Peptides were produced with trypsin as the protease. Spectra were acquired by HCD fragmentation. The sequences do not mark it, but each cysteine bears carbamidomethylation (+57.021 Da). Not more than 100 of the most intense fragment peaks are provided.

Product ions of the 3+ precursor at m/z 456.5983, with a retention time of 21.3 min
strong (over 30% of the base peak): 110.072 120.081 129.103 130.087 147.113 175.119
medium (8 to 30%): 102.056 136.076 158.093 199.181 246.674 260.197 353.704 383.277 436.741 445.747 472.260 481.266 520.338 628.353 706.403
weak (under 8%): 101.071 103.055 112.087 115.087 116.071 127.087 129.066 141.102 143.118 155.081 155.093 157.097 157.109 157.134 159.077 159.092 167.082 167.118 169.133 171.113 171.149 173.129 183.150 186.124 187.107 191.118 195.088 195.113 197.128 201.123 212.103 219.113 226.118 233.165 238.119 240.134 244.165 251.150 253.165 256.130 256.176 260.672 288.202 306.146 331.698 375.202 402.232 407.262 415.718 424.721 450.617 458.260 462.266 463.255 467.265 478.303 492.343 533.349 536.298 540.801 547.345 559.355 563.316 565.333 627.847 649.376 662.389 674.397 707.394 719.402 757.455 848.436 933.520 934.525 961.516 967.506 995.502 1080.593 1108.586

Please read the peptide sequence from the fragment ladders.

Precursor m/z = 456.5983, charge = 3+, neutral mass = 1366.773 Da.

y ladder (C-terminus first), start = water + proton (19.018):
y1 147.113: +128.095 = K
y2 260.197: +113.084 = L/I
y3 407.262: +147.065 = F
y4 478.303: +71.041 = A
y5 565.333: +87.030 = S
y6 662.389: +97.056 = P
y7 719.402: +57.013 = G
y8 848.436: +129.034 = E
Mass difference, last y ion to MH+: 519.34 = an open gap

b ladder from the N-terminus, baseline proton = 1.007:
b(n) 383.277: +382.270 = an open gap
b(n) 520.338: +137.061 = H
b(n) 649.376: +129.038 = E
b(n) 706.403: +57.027 = G
b(n) 961.516: +255.113 = an open gap
b(n) 1108.586: +147.070 = F
Gap between the last b ion and the whole peptide (MH+, less water): 241.18 = possibly K + L/I (order not shown)

Reading, N- to C-terminus: (382.270 Da)HEGPSAFLK (unresolved stretches are given as masses). Leu and Ile weigh the same, so both are written L.

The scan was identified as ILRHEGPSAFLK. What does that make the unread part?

The gap of 382.270 is ILR, calculated 382.269.
Its calculated mass is 1366.772 Da, and the precursor gives 1366.773.

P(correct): 0.99
Fragment annotation:
  102.056 immonium E
  110.072 immonium H
  112.087 immonium R-NH3
  120.081 immonium F
  127.087 int GP-CO
  129.103 y1-H2O+
  130.087 y1-NH3+
  147.113 y1+
  155.081 int GP
  159.077 int SA
  191.118 int AF-CO
  199.181 a2+
  219.113 int AF
  238.119 int PSA-H2O
  256.130 int PSA
  260.197 y2+
  260.672 b4++
  306.146 int SAF
  331.698 y6++
  353.704 b6++
  383.277 b3+
  402.232 b7++
  407.262 y3+
  415.718 y8-H2O++
  424.721 y8++
  436.741 b8-H2O++
  445.747 b8++
  472.260 b9-H2O++
  478.303 y4+
  481.266 b9++
  492.343 a4+
  520.338 b4+
  536.298 int LRHE
  565.333 y5+
  627.847 y11++
  628.353 y11++ isotope
  649.376 b5+
  662.389 y6+
  706.403 b6+
  719.402 y7+
  848.436 y8+
  961.516 b9+
  967.506 y9-H2O+
  1080.593 a10+
  1108.586 b10+